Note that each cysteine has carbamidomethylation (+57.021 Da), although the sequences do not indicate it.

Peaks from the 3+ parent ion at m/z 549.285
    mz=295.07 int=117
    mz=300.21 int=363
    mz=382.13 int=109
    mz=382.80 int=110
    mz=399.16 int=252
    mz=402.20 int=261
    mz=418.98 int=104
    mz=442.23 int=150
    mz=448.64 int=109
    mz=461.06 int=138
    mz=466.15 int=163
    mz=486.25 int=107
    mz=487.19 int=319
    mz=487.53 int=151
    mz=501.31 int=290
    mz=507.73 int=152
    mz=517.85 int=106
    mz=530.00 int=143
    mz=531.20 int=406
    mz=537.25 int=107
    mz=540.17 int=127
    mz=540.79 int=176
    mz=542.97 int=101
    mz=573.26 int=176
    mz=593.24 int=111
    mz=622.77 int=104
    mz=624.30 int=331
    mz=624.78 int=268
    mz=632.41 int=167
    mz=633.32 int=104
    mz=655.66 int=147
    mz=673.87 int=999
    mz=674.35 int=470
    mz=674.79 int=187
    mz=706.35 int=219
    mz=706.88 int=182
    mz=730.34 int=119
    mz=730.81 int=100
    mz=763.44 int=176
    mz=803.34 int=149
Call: DAIVSTQPAMMVNLR
Confidence: very strong, 99%
Lower-ranked matches: nothing close
Modified residues: none; Explained intensity: 45%; Residues the ladder does not order: D1-A2, T6-A9, N13-R15
Peaks accounted for: b3 at 300.21; b4 at 399.16; y3 at 402.20; b9++ at 442.23; b5 at 486.25; y4 at 501.31; b10++ at 507.73; b11++ at 573.26; b12++ at 622.77; y11++ at 624.30; y5 at 632.41; y12++ at 673.87; y13++ at 730.34; y6 at 763.44

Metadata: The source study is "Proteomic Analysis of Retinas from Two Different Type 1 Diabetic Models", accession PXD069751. This sample is of Mus musculus origin. Recorded for this sample: material: retina. Proteins were digested with trypsin. Instrument: Orbitrap Eclipse (fragmentation by CID). Expect fragment mass errors of up to 0.5 m/z.